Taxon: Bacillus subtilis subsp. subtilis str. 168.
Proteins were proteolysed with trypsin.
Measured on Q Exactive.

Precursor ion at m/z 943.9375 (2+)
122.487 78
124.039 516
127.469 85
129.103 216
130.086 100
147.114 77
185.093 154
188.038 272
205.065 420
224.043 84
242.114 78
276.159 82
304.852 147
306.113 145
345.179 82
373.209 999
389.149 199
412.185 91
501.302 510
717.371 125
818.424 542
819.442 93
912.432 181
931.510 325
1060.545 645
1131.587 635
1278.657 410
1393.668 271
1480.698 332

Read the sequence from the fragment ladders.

Precursor m/z 943.9375, charge 2+, neutral mass 1885.860 Da.

Reading from the C-terminal end, the y series starts at water plus a proton (19.018):
y1 147.114: +128.096 = K
y2 276.159: +129.045 = E
y3 373.209: +97.050 = P
y4 501.302: +128.093 = K
y6 717.371: +216.069 = a gap that fits D + T, or E + S (order open)
y7 818.424: +101.053 = T
y8 931.510: +113.086 = L/I
y9 1060.545: +129.035 = E
y10 1131.587: +71.042 = A
y11 1278.657: +147.070 = F
y12 1393.668: +115.011 = D
y13 1480.698: +87.030 = S
From the last y ion up to MH+: 406.17 = residues not identified by this step

b series (read from the N-terminus; start 1.007, a proton):
b2 205.065: +204.058 = a gap that fits C + T, or G + M(+15.99) (order open)
b3 306.113: +101.048 = T

Between the cleavages of b 306.113 and y 1480.698, by the precursor mass: 101.06 = T

Sequence with mass gaps: {204.058}TTSDFAELT{216.069}KPEK. L stands for leucine or isoleucine, which have the same mass.

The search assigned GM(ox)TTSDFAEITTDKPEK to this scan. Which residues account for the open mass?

GM(ox) accounts for the 204.058 gap (calc. 204.057).
TD accounts for the 216.069 gap (calc. 216.075).
The peptide's calculated mass is 1885.862 Da.

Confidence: 99%
Ion assignments:
- y(1)-H2O, 129.103
- y(1)-NH3, 130.086
- y(1), 147.114
- b(2), 205.065
- b(3)-CH4SO, 242.114
- y(2), 276.159
- b(3), 306.113
- int TDK, 345.179
- y(3), 373.209
- b(4)-H2O, 389.149
- y(4), 501.302
- y(6), 717.371
- y(7), 818.424
- y(8), 931.510
- y(9), 1060.545
- y(10), 1131.587
- y(11), 1278.657
- y(12), 1393.668
- y(13), 1480.698